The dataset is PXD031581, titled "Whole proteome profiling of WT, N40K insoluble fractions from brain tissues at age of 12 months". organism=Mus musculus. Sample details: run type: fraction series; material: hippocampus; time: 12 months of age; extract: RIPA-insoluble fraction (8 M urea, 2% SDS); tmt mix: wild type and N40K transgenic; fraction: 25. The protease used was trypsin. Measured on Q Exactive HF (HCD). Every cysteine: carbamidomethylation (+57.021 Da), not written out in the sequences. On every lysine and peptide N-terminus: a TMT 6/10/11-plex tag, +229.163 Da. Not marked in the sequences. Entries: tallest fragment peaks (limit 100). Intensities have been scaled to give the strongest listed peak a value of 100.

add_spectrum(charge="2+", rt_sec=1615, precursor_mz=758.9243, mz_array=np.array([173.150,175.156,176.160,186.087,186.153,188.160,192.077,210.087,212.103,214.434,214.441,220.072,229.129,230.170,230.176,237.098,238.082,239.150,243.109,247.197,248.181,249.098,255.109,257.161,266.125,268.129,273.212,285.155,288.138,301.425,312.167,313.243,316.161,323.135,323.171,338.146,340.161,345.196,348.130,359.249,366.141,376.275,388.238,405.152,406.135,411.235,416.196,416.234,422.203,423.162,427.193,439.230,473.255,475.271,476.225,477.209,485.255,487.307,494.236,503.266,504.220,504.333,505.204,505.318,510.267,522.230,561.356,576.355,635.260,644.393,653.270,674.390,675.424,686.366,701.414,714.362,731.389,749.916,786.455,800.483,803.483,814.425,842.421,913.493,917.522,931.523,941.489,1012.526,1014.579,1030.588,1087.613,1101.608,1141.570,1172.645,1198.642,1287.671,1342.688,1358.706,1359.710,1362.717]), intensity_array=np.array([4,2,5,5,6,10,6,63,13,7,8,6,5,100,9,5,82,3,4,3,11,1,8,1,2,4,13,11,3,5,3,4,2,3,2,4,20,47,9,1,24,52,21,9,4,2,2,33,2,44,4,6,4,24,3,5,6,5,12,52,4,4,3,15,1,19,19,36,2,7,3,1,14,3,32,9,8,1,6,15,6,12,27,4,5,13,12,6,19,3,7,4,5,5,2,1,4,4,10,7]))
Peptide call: DASPNQVAEK
Probability correct: 0.99
Calculated mass: 1515.8299 Da | Precursor error: +2.8 ppm | Intensity explained: 48% | Cleavages seen: 9 of 9 | Measured neutral mass: 1515.834 Da
Matched peaks: y1 (376.275) | y2 (505.318) | y3 (576.355) | y4 (675.424) | y5 (803.483) | y6 (917.522) | y7 (1014.579) | y8 (1101.608) | y9 (1172.645) | b1 (345.196) | b2 (416.234) | b3 (503.266) | b5 (714.362) | b6 (842.421) | b7 (941.489) | b8 (1012.526) | b9 (1141.570) | y1-NH3 (359.249) | y2-H2O (487.307) | y5-NH3 (786.455) | b3-H2O (485.255) | a2 (388.238) | a3 (475.271) | a5 (686.366) | a6 (814.425) | a7 (913.493) | precursor-H2O^2+ (749.916) | int. PNQ (340.161) | int. SPNQ (427.193) | int. PNQV (439.230) | int. PNQVA (510.267) | cleaved tag (230.170)